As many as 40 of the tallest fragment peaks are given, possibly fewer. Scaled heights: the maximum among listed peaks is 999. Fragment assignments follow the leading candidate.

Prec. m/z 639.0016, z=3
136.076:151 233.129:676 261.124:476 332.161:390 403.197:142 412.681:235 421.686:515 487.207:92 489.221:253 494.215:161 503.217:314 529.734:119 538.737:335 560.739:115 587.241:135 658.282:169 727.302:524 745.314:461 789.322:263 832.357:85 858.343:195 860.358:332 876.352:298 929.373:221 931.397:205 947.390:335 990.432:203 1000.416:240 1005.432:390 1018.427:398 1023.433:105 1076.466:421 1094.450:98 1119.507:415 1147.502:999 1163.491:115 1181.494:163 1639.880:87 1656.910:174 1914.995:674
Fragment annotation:
- y14, 1656.91
- y14-NH3, 1639.88
- precursor, 1915.00
Candidate peptides:
1) [Acetyl]-SEGDVSLIRDEDLLRR - tentative
Neutral mass: 1913.983 Da

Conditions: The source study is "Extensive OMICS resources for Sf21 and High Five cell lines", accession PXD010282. Species in the dataset: Spodoptera frugiperda and Trichoplusia ni. Experimental condition: strain: High Five; material: cells; extract: tryptic peptides, high pH reversed-phase prefractionated; method: MaxQuant Andromeda peak list, HCD FTMS. Proteins were subjected to digestion with trypsin. Processing: isotope clusters collapsed and converted to charge 1; other peaks left as measured.